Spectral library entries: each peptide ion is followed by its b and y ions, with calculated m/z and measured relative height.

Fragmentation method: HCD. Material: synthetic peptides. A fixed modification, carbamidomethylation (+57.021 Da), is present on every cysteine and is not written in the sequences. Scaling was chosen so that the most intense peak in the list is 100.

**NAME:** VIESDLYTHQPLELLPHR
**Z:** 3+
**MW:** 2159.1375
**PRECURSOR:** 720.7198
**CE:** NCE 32
#mass/charge,I,ion
175.119,52.0,y1
213.160,71.9,b2
312.178,4.3,y2
342.202,13.3,b3
409.231,69.2,y3
522.315,17.2,y4
620.352,10.5,y10++
635.399,21.3,y5
657.345,5.2,b6
670.875,9.5,y11++
752.407,20.6,y12++
764.441,18.4,y6
808.949,13.7,y13++
866.462,11.2,y14++
876.464,5.5,b15++
909.979,26.6,y15++
974.578,100.0,y8
1031.042,10.6,y17++
1102.637,22.1,y9
1239.696,10.3,y10
1340.743,7.0,y11

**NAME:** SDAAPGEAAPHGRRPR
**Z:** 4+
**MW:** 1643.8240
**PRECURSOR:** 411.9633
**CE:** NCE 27
#mass/charge,I,ion
175.119,2.1,y1
203.066,14.8,b2
274.103,16.1,b3
292.507,2.5,y7+++
345.140,2.9,b4
434.238,100.0,y12+++
438.257,7.5,y7++
457.917,9.0,y13+++
473.776,3.0,y8++
509.294,13.2,y9++
573.816,9.7,y10++
602.326,34.6,y11++
650.853,14.8,y12++

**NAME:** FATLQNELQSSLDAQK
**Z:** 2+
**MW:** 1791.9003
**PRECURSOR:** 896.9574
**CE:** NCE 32
#mass/charge,I,ion
147.113,17.3,y1
219.113,73.2,b2
275.171,19.2,y2
320.160,100.0,b3
346.208,49.2,y3
433.245,12.0,b4
461.235,52.5,y4
561.303,9.1,b5
574.320,24.9,y5
661.352,42.7,y6
675.346,4.4,b6
680.839,3.6,y12++
748.384,90.5,y7
804.389,8.3,b7
876.442,42.9,y8
917.473,3.2,b8
989.526,65.1,y9
1045.531,2.1,b9
1118.569,31.6,y10
1132.563,1.1,b10
1232.612,73.9,y11
1360.670,26.5,y12
1473.754,12.7,y13
1574.802,4.9,y14
1645.839,0.6,y15

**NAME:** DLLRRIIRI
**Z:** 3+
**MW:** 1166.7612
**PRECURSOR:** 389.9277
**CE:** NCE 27
#mass/charge,I,ion
132.102,5.2,y1
229.118,20.8,b2
257.689,1.3,y4++
288.203,11.0,y2
327.706,35.4,b5++
335.740,15.8,y5++
384.248,100.0,b6++
401.287,34.4,y3
413.790,8.8,y6++
470.332,16.8,y7++
514.371,27.5,y4

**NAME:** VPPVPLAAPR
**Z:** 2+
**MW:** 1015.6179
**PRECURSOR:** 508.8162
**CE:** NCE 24
#mass/charge,I,ion
197.128,31.4,b2
272.172,0.2,y2
294.181,5.6,b3
312.695,4.9,y6++
343.209,0.2,y3
362.229,0.2,y7++
393.250,11.1,b4
410.756,4.4,y8++
414.246,0.7,y4
459.282,100.0,y9++
527.330,0.3,y5
624.383,28.8,y6
723.451,2.0,y7
820.504,78.8,y8
917.557,1.8,y9

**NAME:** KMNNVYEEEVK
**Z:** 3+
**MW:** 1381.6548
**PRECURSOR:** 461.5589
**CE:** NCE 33
#mass/charge,I,ion
147.113,58.5,y1
244.618,3.3,b4++
246.181,49.2,y2
260.143,5.3,b2
294.152,2.2,b5++
374.186,16.0,b3
375.224,14.1,y3
398.690,4.9,y6++
488.229,76.0,b4
504.266,40.9,y4
587.297,47.9,b5
633.309,77.8,y5
750.360,3.4,b6
796.372,100.0,y6

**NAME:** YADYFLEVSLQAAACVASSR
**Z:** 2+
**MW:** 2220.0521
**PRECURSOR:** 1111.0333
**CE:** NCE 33
#mass/charge,I,ion
175.119,13.5,y1
235.108,4.2,b2
349.183,12.8,y3
350.135,42.1,b3
420.220,16.3,y4
519.289,4.7,y5
660.266,5.8,b5
679.319,19.2,y6
750.356,21.3,y7
773.350,5.1,b6
821.393,34.3,y8
892.431,44.7,y9
902.393,11.5,b7
1020.489,50.3,y10
1133.573,29.1,y11
1220.605,100.0,y12
1319.674,45.3,y13
1448.716,34.9,y14
1561.800,16.4,y15

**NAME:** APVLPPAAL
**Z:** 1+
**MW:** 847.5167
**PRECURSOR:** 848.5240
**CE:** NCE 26
#mass/charge,I,ion
169.097,1.0,b2
268.166,3.8,b3
371.229,1.6,y4
381.250,5.6,b4
468.282,100.0,y5
478.302,5.4,b5
575.355,0.7,b6
581.366,9.6,y6
646.392,3.9,b7
717.429,7.8,b8
777.487,0.8,y8

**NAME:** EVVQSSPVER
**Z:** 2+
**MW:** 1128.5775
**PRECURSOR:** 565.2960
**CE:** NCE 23
#mass/charge,I,ion
175.119,5.0,y1
229.118,41.2,b2
304.162,4.1,y2
328.187,19.4,b3
401.706,20.7,y7++
451.241,64.6,y8++
456.245,9.2,b4
500.283,34.2,y4
500.775,2.6,y9++
543.277,6.8,b5
587.315,38.4,y5
630.309,1.5,b6
674.347,100.0,y6
802.405,78.4,y7
901.474,42.2,y8

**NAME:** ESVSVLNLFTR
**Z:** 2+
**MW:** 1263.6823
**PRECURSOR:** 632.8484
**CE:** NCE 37
#mass/charge,I,ion
175.119,15.2,y1
217.082,18.8,b2
276.167,9.8,y2
316.150,3.6,b3
382.227,0.3,y6++
403.182,3.3,b4
423.235,18.3,y3
536.319,16.1,y4
650.362,49.4,y5
763.446,100.0,y6
862.515,33.4,y7
949.547,83.6,y8
1048.615,12.1,y9
1135.647,2.1,y10

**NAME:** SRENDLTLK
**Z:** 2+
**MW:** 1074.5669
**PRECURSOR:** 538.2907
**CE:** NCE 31
#mass/charge,I,ion
147.113,69.7,y1
244.140,4.2,b2
260.197,47.7,y2
301.630,4.5,b5++
358.172,3.6,b6++
361.245,17.9,y3
373.183,4.3,b3
408.696,19.5,b7++
474.329,32.3,y4
487.226,3.6,b4
602.253,96.8,b5
715.337,42.7,b6
816.385,100.0,b7
832.441,8.1,y7
929.469,59.2,b8

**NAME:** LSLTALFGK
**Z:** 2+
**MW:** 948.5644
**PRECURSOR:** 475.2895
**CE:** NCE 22
#mass/charge,I,ion
147.113,1.7,y1
201.123,67.6,b2
204.134,6.9,y2
314.207,4.4,b3
351.203,8.7,y3
375.231,26.8,y7++
415.255,8.3,b4
418.747,3.5,y8++
464.287,10.2,y4
486.292,3.5,b5
535.324,26.0,y5
599.376,1.4,b6
636.372,66.9,y6
746.445,1.4,b7
749.456,100.0,y7
836.488,66.1,y8

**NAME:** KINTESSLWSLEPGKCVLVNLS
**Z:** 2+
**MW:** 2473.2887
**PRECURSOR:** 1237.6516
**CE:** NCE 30
#mass/charge,I,ion
333.177,7.5,y3
356.229,7.7,b3
432.245,6.9,y4
586.320,11.7,b5
673.352,11.2,b6
760.384,16.0,b7
873.468,43.2,b8
915.956,10.2,b16++
965.491,27.6,b17++
1022.033,35.1,b18++
1059.547,51.2,b9
1071.567,49.6,b19++
1086.598,100.0,y10
1128.588,46.7,b20++
1146.579,10.3,b10
1185.130,76.1,b21++
1215.640,14.0,y11
1259.663,26.3,b11
1388.706,82.5,b12
1415.756,10.8,y13

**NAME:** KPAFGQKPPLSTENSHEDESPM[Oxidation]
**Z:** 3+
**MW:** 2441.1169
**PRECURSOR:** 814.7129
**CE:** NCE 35
#mass/charge,I,ion
166.053,22.4,y1
226.155,6.5,b2
263.106,100.0,y2
297.192,3.4,b3
350.138,7.9,y3
427.748,3.5,b8++
444.261,5.1,b4
476.274,1.4,b9++
532.816,1.6,b10++
576.332,0.7,b11++
626.856,0.7,b12++
629.341,13.4,b6
748.399,0.6,b14++
757.436,11.4,b7
791.915,0.9,b15++
854.488,0.8,b8
924.966,1.7,b17++
982.479,2.4,b18++
1047.000,2.7,b19++
1090.516,2.1,b20++